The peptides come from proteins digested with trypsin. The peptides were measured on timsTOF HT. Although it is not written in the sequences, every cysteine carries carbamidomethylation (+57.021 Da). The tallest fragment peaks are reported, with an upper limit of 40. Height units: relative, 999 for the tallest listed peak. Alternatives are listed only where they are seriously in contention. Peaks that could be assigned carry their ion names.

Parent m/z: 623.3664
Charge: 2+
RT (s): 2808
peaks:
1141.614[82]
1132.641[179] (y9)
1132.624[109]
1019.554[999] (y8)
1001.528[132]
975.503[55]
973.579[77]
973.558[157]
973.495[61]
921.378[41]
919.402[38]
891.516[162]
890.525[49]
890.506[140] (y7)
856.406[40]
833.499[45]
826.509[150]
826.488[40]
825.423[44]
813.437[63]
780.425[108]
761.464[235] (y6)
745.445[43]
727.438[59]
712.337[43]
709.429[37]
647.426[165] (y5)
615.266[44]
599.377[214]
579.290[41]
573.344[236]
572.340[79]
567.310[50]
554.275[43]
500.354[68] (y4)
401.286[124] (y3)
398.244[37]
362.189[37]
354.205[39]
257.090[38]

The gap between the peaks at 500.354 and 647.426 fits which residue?
They sit 147.072 apart, and that matches phenylalanine (F) (residue mass 147.068).

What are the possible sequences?
IIEENFVILR [secure, 99%]

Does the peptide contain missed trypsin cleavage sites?
The peptide contains none.

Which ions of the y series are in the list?
y3, y4, y5, y6, y7, y8 and y9.